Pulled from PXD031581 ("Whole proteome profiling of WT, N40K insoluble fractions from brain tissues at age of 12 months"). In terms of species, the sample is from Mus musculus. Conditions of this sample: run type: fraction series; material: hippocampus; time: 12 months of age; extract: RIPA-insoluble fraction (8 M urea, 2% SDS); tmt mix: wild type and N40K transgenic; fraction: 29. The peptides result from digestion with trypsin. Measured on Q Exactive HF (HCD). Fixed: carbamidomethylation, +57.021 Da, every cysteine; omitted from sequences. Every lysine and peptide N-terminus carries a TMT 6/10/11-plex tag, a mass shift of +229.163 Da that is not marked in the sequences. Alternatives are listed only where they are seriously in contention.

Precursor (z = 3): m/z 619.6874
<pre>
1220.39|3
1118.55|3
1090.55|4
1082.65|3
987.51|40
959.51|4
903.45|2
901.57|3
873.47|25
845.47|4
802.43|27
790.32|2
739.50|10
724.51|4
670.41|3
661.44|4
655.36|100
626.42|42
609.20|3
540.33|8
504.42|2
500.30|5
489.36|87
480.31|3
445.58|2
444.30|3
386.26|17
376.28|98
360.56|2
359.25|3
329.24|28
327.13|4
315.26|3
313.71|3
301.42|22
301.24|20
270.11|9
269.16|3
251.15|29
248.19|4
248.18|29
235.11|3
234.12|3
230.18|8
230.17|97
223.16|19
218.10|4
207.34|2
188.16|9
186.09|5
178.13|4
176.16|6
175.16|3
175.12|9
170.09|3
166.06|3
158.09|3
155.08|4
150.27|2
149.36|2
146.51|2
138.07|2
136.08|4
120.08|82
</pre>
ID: VGPGDFANMLHLK
P(correct): 99%
Calculated mass: 1856.0384 Da
Mass error: +1.0 ppm
Bonds covered: 11 of 12
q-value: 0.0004
Protein match: Leucine rich repeat protein 2, neuronal (Lrrn2, Q6PHP6)
Position in protein: 276-288
Annotated peaks: 120.08 = imm. F; 155.08 = int. GP; 158.09 = int. AN-CO; 186.09 = int. AN; 223.16 = int. LH-CO; 230.17 = intact tag; 251.15 = int. LH; 270.11 = int. PGD; 301.24 = a1; 313.71 = y3 2+; 327.13 = int. GPGD; 329.24 = b1; 359.25 = y1-NH3; 376.28 = y1; 386.26 = b2; 489.36 = y2; 540.33 = b4; 626.42 = y3; 655.36 = b5; 739.50 = y4; 802.43 = b6; 845.47 = a7; 873.47 = b7; 959.51 = a8; 987.51 = b8; 1090.55 = a9; 1118.55 = b9